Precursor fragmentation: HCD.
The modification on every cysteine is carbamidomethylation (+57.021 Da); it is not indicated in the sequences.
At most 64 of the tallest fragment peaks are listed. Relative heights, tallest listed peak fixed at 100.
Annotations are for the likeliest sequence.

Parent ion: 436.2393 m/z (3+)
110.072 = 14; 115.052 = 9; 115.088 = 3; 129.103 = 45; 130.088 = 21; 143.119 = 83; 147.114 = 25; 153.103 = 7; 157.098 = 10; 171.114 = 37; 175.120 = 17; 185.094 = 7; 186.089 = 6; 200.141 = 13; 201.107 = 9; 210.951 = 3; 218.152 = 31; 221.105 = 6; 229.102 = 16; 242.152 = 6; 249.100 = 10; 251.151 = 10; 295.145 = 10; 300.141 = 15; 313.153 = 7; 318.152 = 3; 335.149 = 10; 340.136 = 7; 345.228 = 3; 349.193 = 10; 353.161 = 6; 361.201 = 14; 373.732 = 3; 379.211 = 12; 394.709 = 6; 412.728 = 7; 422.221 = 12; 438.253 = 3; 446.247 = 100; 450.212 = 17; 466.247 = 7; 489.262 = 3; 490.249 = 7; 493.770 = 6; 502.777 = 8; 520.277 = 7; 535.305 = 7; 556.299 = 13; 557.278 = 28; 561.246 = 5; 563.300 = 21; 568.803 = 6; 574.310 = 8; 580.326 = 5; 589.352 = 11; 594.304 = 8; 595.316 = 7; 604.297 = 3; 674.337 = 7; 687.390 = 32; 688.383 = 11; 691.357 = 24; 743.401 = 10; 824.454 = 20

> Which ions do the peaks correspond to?
147.114  y_1 +K
218.152  y_2 +A
349.193  y_3 +M
446.247  y_4 +P
574.310  y_5 +Q
687.390  y_6 +L
824.454  y_7 +H
412.728  y_7^2+
520.277  y_9^2+ +SQ
568.803  y_10^2+ +P
171.114  b_2 +VA
129.103  y_1-H2O
130.088  y_1-NH3
200.141  y_2-H2O
557.278  y_5-NH3
595.316  y_11-H2O^2+
153.103  b_2-H2O
143.119  a_2
157.098  PS-CO internal
185.094  PS internal
201.107  PM-CO internal
229.102  PM internal
242.152  LQ internal
251.151  HL internal
295.145  PSQ-H2O internal
300.141  PMA internal
313.153  PSQ internal
335.149  SQH-H2O internal
353.161  SQH internal
379.211  QHL internal
450.212  PSQH internal
466.247  SQHL internal
563.300  PSQHL internal
691.357  PSQHLQ internal
110.072  imm(H)

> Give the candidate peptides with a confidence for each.
VAPSQHLQPMAK - confident, 99%